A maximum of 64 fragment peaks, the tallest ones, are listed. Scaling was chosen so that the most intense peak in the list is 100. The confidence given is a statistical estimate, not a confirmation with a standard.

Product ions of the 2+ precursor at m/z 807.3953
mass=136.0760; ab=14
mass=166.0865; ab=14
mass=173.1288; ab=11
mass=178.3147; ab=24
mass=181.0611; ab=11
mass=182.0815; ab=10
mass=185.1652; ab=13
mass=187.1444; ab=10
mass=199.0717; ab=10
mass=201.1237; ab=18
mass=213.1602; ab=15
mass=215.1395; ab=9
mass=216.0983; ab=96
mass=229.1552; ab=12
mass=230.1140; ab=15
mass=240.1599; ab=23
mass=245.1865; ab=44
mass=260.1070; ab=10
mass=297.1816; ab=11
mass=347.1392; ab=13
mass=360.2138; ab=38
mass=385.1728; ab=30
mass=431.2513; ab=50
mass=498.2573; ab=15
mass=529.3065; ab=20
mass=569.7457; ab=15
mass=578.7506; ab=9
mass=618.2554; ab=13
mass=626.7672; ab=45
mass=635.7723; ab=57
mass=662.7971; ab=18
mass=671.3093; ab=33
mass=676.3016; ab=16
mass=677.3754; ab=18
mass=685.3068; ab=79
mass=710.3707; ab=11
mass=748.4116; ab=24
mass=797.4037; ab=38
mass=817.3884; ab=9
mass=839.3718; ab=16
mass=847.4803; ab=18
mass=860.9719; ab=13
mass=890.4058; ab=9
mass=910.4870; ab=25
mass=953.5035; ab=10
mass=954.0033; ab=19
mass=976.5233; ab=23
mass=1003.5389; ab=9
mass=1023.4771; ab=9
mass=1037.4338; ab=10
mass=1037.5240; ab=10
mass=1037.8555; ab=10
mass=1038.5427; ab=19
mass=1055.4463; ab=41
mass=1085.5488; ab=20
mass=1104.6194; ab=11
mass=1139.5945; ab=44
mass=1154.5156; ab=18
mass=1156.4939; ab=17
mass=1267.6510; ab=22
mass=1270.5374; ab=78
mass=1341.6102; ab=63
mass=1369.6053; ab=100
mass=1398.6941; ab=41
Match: SQMQTQISETNVIL, carrying a sodium ion in place of a proton (+21.982 Da) at an undetermined site
Confidence: very likely
Alternative assignments: none
Ion assignments:
199.0717: b2-NH3
216.0983: b2
245.1865: y2
347.1392: b3
710.3707: y6
797.4037: y7
817.3884: b7
910.4870: y8
1037.4338: b9-H2O
1038.5427: y9
1055.4463: b9
1139.5945: y10
1156.4939: b10
1267.6510: y11
1270.5374: b11
1341.6102: a12
1369.6053: b12
1398.6941: y12

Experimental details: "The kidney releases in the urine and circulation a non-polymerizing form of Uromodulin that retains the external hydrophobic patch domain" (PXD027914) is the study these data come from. Organism: Homo sapiens. The sample: method: Orbitrap Fusion Lumos, chymotrypsin digest, EThcD. Digestion protease: chymotrypsin. MS/MS fragmentation: HCD.